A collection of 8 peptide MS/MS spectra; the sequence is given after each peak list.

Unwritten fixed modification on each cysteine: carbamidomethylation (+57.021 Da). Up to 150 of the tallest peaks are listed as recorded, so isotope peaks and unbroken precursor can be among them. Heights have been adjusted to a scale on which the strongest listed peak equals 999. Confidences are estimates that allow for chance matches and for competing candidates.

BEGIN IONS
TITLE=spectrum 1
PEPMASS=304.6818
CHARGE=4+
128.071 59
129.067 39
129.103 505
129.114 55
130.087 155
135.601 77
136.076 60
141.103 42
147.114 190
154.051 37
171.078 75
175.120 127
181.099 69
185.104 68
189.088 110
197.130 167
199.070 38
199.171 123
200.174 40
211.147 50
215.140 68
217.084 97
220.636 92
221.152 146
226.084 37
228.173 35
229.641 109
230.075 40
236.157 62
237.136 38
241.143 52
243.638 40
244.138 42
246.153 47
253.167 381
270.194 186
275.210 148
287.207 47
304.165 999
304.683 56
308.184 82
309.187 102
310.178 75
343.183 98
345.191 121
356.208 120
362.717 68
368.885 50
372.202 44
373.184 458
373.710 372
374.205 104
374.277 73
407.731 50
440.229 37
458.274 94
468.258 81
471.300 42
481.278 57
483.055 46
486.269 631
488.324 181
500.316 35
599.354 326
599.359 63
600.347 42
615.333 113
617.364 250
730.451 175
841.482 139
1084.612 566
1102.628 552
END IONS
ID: IRSEIENVKK
Conf.: confident, 99%
Competing matches: none in contention
Peak identities: y1-18 at 129.103; immonium R at 129.114; y1-17 at 130.087; b2^2+ at 135.601; y1 at 147.114; internal SE-28 at 189.088; internal SE at 217.084; internal VK at 228.173; b4^2+ at 243.638; b2-17 at 253.167; b2 at 270.194; y2 at 275.210; precursor^4+ at 304.683; y5^2+ at 309.187; internal RSE at 373.184; y3 at 374.277; a4 at 458.274; b4-18 at 468.258; y4-17 at 471.300; b4 at 486.269; y4 at 488.324; b5 at 599.354; y5 at 617.364; y6 at 730.451; y7-18 at 841.482; y9-18 at 1084.612; y9 at 1102.628

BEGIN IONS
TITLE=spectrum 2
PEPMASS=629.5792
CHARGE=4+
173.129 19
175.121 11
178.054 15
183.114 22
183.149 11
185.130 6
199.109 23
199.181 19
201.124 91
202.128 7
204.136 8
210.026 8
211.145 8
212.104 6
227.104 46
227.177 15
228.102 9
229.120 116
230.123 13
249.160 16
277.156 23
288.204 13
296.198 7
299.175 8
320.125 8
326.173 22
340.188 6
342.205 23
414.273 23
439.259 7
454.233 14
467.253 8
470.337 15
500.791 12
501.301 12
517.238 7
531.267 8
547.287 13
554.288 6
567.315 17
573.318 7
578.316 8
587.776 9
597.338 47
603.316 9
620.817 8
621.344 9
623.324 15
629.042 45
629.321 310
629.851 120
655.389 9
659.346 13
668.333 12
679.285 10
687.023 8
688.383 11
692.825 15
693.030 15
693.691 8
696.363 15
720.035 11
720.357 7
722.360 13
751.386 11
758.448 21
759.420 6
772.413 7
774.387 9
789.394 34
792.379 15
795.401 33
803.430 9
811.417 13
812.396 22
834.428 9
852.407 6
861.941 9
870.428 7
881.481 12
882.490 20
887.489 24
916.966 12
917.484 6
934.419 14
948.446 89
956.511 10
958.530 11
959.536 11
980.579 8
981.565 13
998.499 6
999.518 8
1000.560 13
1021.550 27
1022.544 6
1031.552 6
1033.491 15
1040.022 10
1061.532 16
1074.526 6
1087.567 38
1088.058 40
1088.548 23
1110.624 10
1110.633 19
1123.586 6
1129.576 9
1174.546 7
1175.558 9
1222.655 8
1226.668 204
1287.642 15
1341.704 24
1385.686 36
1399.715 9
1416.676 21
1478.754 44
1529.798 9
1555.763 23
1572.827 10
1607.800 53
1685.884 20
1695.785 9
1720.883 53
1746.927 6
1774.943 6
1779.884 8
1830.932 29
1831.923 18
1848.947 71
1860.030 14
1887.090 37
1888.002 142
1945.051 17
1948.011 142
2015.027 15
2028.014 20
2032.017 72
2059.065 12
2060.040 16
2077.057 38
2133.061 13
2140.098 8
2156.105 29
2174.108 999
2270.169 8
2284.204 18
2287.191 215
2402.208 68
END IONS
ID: IDLPEVQIEHDPELEKESPGLK
Conf.: confident, 99%
Competing matches: none in contention
Peak identities: internal LP-28 at 183.149; internal PE-28 at 199.109; a2 at 201.124; a2 M+1 at 202.128; internal LP at 211.145; internal PE at 227.104; b2 at 229.120; b2 M+1 at 230.123; internal DLP at 326.173; internal LPE at 340.188; b3 at 342.205; y4 at 414.273; b4 at 439.259; internal PEVQ at 454.233; y9^2+ at 500.791; y5 at 501.301; internal PEVQI at 567.315; y18^3+ at 693.030; internal PEVQIE at 696.363; y7 at 758.448; y14-18^2+ at 795.401; b15-18^2+ at 870.428; y8 at 887.489; y19^2+ at 1087.567; y11 at 1226.668; y12 at 1341.704; y13 at 1478.754; y14 at 1607.800; y15 at 1720.883; y16-18 at 1830.932; y16-18 M+1 at 1831.923; y16 at 1848.947; y17 at 1948.011; b17 at 2015.027; y18-18 at 2059.065; y18-17 at 2060.040; y18 at 2077.057; y19-18 at 2156.105; y19 at 2174.108; y20-17 at 2270.169; y20 at 2287.191; y21 at 2402.208

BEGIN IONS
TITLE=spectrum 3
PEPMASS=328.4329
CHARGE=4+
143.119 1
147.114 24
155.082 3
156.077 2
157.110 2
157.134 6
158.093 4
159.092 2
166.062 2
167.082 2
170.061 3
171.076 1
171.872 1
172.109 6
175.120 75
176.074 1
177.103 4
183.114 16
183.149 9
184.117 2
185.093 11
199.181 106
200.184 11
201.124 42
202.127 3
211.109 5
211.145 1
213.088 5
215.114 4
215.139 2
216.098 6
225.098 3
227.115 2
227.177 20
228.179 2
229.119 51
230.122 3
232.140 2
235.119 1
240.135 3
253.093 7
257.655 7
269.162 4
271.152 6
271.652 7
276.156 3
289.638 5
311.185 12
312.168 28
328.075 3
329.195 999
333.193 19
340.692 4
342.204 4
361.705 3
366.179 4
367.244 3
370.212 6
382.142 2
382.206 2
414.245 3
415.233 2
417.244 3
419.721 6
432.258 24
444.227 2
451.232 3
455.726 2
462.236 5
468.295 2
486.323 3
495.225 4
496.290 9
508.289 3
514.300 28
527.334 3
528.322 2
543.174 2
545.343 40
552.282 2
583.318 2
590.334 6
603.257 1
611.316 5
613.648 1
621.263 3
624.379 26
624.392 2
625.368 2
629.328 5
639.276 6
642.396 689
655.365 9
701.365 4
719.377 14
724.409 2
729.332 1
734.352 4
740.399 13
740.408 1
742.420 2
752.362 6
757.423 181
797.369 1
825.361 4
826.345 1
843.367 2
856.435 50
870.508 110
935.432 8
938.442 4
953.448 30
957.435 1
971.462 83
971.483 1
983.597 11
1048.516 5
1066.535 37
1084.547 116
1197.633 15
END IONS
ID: ILLDHEKEWK
Conf.: confident, 99%
Competing matches: none in contention
Peak identities: y1 at 147.114; immonium W at 159.092; a2 at 199.181; a2 M+1 at 200.184; b2 at 227.177; b2 M+1 at 228.179; y2 at 333.193; internal LLD at 342.204; internal LDH at 366.179; y3-18 at 444.227; y3 at 462.236; internal LDHE at 495.225; y4 at 590.334; y5-18 at 701.365; y5 at 719.377; y6 at 856.435; y7-18 at 953.448; y7 at 971.462; y8-18 at 1066.535; y8 at 1084.547; y9 at 1197.633

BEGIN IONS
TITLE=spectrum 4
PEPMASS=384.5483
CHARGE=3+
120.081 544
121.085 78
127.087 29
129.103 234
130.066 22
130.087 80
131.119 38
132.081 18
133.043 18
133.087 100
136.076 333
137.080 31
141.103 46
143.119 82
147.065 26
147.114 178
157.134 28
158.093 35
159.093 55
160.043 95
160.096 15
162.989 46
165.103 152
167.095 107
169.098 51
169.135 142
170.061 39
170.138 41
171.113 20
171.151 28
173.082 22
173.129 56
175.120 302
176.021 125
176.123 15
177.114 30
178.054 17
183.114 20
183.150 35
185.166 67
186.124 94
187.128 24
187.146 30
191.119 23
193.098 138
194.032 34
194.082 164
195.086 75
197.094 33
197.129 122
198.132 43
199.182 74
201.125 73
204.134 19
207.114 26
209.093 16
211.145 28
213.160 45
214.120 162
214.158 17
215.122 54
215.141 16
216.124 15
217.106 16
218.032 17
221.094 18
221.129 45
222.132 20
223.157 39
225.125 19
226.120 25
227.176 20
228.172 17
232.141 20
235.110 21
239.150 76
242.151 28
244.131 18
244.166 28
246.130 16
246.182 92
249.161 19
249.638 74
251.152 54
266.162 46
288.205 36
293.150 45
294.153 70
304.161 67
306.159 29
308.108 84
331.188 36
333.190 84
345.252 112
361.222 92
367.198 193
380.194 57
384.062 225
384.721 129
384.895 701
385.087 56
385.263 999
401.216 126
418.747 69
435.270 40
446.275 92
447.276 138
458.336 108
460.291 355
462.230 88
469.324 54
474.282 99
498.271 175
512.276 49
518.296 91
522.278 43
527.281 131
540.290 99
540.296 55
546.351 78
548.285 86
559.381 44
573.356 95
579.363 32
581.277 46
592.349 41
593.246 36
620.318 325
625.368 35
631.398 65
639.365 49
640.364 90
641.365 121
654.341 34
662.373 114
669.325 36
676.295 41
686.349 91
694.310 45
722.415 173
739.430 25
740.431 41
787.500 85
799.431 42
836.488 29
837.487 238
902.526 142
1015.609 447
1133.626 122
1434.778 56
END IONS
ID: DKGEYTLVVK
Conf.: probable, 90%
Competing matches: none in contention
Peak identities: y1-18 at 129.103; y1-17 at 130.087; immonium Y at 136.076; immonium Y M+1 at 137.080; y1 at 147.114; y3^2+ at 173.129; b2-18 at 226.120; y2-18 at 228.172; b2 at 244.131; y2 at 246.182; y3 at 345.252; y4 at 458.336; y5 at 559.381; b6-18 at 676.295; b6 at 694.310

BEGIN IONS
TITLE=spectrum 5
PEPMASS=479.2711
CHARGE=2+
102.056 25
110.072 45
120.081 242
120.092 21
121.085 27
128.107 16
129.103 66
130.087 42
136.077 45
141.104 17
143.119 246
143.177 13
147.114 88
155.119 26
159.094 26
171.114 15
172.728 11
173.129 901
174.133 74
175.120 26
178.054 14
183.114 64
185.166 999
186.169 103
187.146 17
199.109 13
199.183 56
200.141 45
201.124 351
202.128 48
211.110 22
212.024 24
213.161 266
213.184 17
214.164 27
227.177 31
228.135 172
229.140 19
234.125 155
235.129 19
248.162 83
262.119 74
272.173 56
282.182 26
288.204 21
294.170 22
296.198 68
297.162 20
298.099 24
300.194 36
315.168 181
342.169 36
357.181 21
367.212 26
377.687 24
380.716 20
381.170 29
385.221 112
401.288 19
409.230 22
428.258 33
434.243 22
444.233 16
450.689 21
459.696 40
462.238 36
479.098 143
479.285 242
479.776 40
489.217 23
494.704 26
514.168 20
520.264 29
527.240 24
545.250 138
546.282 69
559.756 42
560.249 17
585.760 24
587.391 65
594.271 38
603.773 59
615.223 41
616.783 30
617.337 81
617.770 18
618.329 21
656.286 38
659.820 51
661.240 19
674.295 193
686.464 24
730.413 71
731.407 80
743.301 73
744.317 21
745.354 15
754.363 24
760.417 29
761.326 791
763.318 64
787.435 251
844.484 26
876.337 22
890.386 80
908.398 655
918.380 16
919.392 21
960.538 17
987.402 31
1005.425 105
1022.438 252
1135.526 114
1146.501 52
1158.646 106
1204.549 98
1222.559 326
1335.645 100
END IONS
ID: AVGEEALLR
Conf.: probable, 90%
Competing matches: none in contention
Peak identities: immonium E at 102.056; a2 at 143.119; b2 at 171.114; y1 at 175.120; a3 at 200.141; b3 at 228.135; b3 M+1 at 229.140; y2 at 288.204; b4 at 357.181; y3 at 401.288; y6 at 730.413; y7 at 787.435

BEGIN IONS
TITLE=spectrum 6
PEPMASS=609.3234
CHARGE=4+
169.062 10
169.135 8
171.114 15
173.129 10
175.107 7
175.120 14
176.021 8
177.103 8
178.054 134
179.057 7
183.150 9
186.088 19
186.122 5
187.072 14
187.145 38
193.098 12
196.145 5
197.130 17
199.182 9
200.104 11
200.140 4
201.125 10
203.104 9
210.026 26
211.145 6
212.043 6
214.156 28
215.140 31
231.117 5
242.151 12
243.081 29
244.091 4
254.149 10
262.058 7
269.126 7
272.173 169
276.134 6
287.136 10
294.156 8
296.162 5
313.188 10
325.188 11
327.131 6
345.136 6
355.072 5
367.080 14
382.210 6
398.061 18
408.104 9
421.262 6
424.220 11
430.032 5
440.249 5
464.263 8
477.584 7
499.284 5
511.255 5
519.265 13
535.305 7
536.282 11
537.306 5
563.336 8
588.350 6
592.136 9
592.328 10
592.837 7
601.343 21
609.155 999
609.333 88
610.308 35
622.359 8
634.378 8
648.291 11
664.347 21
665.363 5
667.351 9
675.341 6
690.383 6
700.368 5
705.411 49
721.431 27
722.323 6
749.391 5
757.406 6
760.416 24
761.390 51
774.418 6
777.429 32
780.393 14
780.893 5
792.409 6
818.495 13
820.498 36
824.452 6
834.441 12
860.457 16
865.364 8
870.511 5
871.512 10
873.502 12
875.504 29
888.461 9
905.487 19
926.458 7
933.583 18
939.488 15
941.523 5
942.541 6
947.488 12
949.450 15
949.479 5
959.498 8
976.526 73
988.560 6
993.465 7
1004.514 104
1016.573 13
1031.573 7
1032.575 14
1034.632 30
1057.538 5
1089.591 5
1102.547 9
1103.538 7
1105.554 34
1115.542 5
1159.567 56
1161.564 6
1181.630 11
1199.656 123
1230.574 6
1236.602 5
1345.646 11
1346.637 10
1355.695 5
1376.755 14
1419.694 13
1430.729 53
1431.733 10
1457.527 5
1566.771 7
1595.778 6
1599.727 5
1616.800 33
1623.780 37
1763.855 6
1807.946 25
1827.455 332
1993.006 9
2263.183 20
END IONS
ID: GIVGHVAALGEPLNIKDAYEDPR
Conf.: confident, 99%
Competing matches: none in contention
Peak identities: b2 at 171.114; y1 at 175.120; y2 at 272.173; b5 at 464.263; y12^3+ at 477.584; b6 at 563.336; b7 at 634.378; y11^2+ at 667.351; b8 at 705.411; y13^2+ at 780.393; y13^2+ M+1 at 780.893; b9 at 818.495; y7 at 865.364; b10 at 875.504; y8 at 993.465; y12 at 1430.729; y12 M+1 at 1431.733; y14 at 1616.800

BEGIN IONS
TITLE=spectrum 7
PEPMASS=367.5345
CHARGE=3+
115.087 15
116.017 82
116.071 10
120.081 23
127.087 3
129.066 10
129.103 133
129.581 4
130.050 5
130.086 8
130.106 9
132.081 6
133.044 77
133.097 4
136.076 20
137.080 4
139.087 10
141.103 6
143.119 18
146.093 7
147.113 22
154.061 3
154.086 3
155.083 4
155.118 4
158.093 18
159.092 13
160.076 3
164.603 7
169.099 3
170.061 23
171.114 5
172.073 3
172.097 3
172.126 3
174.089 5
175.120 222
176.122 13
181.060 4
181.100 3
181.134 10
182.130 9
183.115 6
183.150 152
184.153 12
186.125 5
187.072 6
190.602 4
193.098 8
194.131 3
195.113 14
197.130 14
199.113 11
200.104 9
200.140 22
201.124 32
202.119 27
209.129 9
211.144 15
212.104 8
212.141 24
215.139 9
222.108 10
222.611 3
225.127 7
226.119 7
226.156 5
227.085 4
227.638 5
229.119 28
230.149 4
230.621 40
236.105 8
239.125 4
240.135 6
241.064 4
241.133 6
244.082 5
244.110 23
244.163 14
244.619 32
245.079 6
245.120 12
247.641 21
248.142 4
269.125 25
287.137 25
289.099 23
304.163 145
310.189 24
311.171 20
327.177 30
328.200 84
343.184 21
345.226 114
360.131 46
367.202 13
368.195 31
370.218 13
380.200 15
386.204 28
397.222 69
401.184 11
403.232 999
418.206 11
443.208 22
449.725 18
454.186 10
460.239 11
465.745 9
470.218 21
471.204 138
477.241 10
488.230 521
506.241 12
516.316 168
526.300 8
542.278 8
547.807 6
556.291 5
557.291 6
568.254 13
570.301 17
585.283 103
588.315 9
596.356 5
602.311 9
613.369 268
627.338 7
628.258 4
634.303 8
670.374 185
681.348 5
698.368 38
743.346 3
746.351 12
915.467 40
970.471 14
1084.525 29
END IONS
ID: KAQCPIVER
Conf.: confident, 99%
Competing matches: none in contention
Peak identities: immonium C(cam) at 133.044; y1-17 at 158.093; b3^2+ at 164.603; y1 at 175.120; y1 M+1 at 176.122; b2-18 at 182.130; b2-17 at 183.115; internal PI-28 at 183.150; internal PI-28 M+1 at 184.153; internal AQ at 200.104; b2 at 200.140; internal VE-28 at 201.124; y3^2+ at 202.119; internal PI at 211.144; internal VE at 229.119; b4-17^2+ at 236.105; b4^2+ at 244.619; b4^2+ M+1 at 245.120; y2-17 at 287.137; internal QC at 289.099; y2 at 304.163; b3-18 at 310.189; b3-17 at 311.171; b3 at 328.200; y3-17 at 386.204; y3 at 403.232; a4 at 460.239; b4-18 at 470.218; b4-17 at 471.204; b4 at 488.230; y4 at 516.316; a5 at 557.291; b5-17 at 568.254; b5 at 585.283; y5 at 613.369; a6 at 670.374; b6-17 at 681.348; b6 at 698.368

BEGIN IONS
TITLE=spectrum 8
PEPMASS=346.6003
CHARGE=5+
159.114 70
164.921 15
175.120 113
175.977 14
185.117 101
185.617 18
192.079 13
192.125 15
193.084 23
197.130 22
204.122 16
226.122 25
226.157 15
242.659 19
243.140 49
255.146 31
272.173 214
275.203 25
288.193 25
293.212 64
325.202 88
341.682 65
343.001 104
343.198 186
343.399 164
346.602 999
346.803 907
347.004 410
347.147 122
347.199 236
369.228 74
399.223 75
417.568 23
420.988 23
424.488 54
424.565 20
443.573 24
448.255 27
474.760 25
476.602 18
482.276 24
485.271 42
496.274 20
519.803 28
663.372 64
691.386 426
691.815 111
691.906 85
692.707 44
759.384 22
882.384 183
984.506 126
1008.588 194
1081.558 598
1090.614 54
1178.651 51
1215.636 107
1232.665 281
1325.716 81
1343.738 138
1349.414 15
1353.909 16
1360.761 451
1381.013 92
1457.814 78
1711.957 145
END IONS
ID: QRPTRPPRQDKPPR
Conf.: probable, 90%
Competing matches: none in contention
Peak identities: y1 at 175.120; y3^2+ at 185.117; y3^2+ M+1 at 185.617; y2-17 at 255.146; y2 at 272.173; precursor-18^5+ at 343.001; precursor-17^5+ at 343.198; precursor-17^5+ M+1 at 343.399; precursor^5+ at 346.602; precursor^5+ M+1 at 346.803; precursor^5+ M+2 at 347.004; y3 at 369.228; y12^3+ at 482.276; y9 at 1090.614; b10-17 at 1215.636; b10 at 1232.665; b11-17 at 1343.738; b11 at 1360.761; b12 at 1457.814

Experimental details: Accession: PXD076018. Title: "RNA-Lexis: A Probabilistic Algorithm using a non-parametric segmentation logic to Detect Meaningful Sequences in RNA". The sample comes from Homo sapiens. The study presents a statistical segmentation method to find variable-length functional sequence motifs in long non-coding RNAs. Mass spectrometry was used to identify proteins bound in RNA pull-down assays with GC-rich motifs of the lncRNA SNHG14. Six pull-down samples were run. The peptides come from proteins digested with trypsin. Data acquired on Orbitrap Exploris 480. Processing: isotope clusters collapsed and converted to charge 1; other peaks left as measured.